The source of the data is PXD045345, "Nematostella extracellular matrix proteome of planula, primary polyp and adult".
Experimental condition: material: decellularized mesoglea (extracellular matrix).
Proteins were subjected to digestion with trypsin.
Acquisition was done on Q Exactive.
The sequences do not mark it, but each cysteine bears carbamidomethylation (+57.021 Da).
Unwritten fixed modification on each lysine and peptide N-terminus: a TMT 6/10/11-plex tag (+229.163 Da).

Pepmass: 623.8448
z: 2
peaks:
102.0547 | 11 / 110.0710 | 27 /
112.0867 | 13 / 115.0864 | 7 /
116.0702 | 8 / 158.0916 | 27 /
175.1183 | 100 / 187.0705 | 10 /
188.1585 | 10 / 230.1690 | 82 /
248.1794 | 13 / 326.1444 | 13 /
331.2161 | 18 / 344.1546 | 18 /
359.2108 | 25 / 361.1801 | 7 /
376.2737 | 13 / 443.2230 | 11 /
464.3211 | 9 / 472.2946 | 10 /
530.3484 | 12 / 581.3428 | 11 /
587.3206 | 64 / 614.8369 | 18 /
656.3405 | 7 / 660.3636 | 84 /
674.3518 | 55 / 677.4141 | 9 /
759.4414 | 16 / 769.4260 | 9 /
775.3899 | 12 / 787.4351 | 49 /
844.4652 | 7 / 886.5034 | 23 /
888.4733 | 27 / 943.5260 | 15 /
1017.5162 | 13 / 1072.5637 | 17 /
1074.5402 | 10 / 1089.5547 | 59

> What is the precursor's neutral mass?
That works out to 1245.675 Da: (m/z − 1.00728) × 2.

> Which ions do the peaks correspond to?
mz,ion
175.1183,y1
361.1801,y3
660.3636,y6
775.3899,y7
888.4733,y8
359.2108,b1
472.2946,b2
587.3206,b3
674.3518,b4
787.4351,b5
886.5034,b6
943.5260,b7
1072.5637,b8
158.0916,y1-NH3
344.1546,y3-NH3
443.2230,y4-NH3
656.3405,b4-H2O
769.4260,b5-H2O
331.2161,a1
759.4414,a5
614.8369,precursor-H2O 2+
187.0705,internal GE
102.0547,imm. E
112.0867,imm. R-NH3
230.1690,tag ion

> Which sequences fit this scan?
Q(+0.98)LDSIVGER
Confidence: near certain, 99%
Alternative assignments: -

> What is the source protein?
Keratin, type II cytoskeletal 5 (KRT5, P13647, Homo sapiens), residues 229 to 237 (other genes whose proteins hold it: 1).

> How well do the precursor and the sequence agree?
The mass error is -1.4 ppm, as the calculated m/z is 623.8457.

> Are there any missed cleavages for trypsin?
No, none.